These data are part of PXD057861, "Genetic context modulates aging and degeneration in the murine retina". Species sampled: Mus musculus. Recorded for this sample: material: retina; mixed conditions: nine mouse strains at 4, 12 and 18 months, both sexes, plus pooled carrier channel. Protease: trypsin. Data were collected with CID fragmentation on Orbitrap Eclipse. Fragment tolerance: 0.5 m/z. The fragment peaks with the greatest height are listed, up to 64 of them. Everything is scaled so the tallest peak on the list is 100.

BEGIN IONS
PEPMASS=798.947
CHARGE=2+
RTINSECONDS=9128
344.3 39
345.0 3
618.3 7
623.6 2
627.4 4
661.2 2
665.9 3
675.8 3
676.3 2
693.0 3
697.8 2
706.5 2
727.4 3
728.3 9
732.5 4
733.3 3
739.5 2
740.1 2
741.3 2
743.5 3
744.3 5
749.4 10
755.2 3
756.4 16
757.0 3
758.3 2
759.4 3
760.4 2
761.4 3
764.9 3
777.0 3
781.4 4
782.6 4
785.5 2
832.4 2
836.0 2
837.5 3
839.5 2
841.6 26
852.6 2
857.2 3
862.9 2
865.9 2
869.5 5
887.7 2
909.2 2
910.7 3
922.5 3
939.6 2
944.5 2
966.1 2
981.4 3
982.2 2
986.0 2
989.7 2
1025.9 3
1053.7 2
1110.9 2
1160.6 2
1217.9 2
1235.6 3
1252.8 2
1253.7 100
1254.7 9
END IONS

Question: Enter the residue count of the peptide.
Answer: Length: 11 residues.

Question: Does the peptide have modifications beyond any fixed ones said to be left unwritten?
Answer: Modified: yes (a TMTpro tag on the N-terminus).

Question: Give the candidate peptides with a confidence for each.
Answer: (+304.21)-YFILPDSLPLD - 99%

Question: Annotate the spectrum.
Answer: 344.3: y3 | 728.3: b3 | 756.4: y7 | 841.6: b4 | 869.5: y8 | 1053.7: b6 | 1235.6: b8-H2O | 1253.7: b8 | 1254.7: b8 iso1

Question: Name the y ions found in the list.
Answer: y3, y7 and y8.